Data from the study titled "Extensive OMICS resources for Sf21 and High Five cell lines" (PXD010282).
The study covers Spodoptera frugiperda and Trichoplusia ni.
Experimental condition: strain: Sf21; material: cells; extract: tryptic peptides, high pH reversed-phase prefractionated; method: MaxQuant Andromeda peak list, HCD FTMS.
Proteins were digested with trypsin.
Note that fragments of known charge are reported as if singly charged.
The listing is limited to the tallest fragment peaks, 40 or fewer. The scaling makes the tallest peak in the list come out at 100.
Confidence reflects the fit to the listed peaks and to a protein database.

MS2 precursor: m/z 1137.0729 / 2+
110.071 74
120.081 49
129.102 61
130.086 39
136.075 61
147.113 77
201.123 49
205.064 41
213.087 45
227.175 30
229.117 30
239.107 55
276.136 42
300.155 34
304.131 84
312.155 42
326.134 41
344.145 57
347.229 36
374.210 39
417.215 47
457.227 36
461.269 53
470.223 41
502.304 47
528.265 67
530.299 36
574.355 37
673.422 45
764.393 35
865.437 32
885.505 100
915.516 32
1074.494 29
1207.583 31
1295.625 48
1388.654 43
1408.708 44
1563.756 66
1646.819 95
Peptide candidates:
* EVDIAVHTLC[Carbamidomethyl]SYPDVLNSIK - very high, 99%
Mods: carbamidomethylation on C10
Calculated mass: 2272.1409 Da
Explained intensity: 67%
Residues whose order the peaks leave open: E1-V2, C10-Y12, P13-D14, S18-I19
Assignments:
110.071 74 immonium H
120.081 49 ?
129.102 61 y1-H2O
130.086 39 y1-NH3
136.075 61 immonium Y
147.113 77 y1
201.123 49 a2
205.064 41 ?
213.087 45 int PD
227.175 30 ?
229.117 30 b2
239.107 55 ?
276.136 42 ?
300.155 34 int DIA
304.131 84 ?
312.155 42 int PDV
326.134 41 b3-H2O
344.145 57 b3
347.229 36 y3
374.210 39 ?
417.215 47 ?
457.227 36 b4
461.269 53 y4
470.223 41 ?
502.304 47 ?
528.265 67 b5
530.299 36 ?
574.355 37 y5
673.422 45 y6
764.393 35 b7
865.437 32 b8
885.505 100 y8
915.516 32 ?
1074.494 29 ?
1207.583 31 b11-H2O
1295.625 48 y11
1388.654 43 b12
1408.708 44 y12
1563.756 66 ?
1646.819 95 y14